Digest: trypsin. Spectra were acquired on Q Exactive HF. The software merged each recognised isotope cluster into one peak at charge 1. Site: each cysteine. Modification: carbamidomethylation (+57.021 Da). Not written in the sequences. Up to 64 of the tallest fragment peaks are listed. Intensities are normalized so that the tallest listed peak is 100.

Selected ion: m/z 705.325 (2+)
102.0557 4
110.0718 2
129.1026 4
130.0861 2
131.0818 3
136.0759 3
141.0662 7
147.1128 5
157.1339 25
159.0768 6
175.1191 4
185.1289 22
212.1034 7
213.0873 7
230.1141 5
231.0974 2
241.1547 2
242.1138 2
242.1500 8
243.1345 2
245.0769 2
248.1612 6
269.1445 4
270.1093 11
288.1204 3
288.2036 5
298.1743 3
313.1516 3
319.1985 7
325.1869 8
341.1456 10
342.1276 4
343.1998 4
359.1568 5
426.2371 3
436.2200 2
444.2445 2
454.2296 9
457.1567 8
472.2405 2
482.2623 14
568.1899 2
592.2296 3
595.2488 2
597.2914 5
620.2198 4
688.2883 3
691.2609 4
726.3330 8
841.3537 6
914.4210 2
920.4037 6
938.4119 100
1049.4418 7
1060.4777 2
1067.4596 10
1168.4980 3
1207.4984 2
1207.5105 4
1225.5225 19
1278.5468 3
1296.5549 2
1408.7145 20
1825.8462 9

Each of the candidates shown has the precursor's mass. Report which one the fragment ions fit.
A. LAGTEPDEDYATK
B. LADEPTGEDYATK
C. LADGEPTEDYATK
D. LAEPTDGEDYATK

Option: A; peptide: LAGTEPDEDYATK. Ion types: b and y; matched: 16 for A, 9 for B, 9 for C and 9 for D.

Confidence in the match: 0.99
Fragment assignments: 102.0557 is E immonium, 129.1026 is y1-H2O, 130.0861 is y1-NH3, 131.0818 is int(GT-CO), 136.0759 is Y immonium, 141.0662 is int(GT-H2O), 147.1128 is y1, 157.1339 is a2, 159.0768 is int(GT), 185.1289 is b2, 212.1034 is int(AGT-H2O), 213.0873 is int(PD), 230.1141 is int(AGT), 231.0974 is int(TE), 242.1500 is b3, 245.0769 is int(DE), 248.1612 is y2, 270.1093 is int(GTE-H2O), 288.1204 is int(GTE), 319.1985 is y3, 325.1869 is b4-H2O, 342.1276 is int(EPD), 343.1998 is b4, 359.1568 is int(AGTE), 444.2445 is a5, 454.2296 is b5-H2O, 457.1567 is int(PDED), 472.2405 is b5, 482.2623 is y4, 597.2914 is y5, 620.2198 is int(PDEDY), 691.2609 is int(PDEDYA), 726.3330 is y6, 841.3537 is y7, 920.4037 is y8-H2O, 938.4119 is y8, 1049.4418 is y9-H2O, 1067.4596 is y9, 1168.4980 is y10, 1207.5105 is y11-H2O, 1225.5225 is y11, 1278.5468 is y12-H2O, 1296.5549 is y12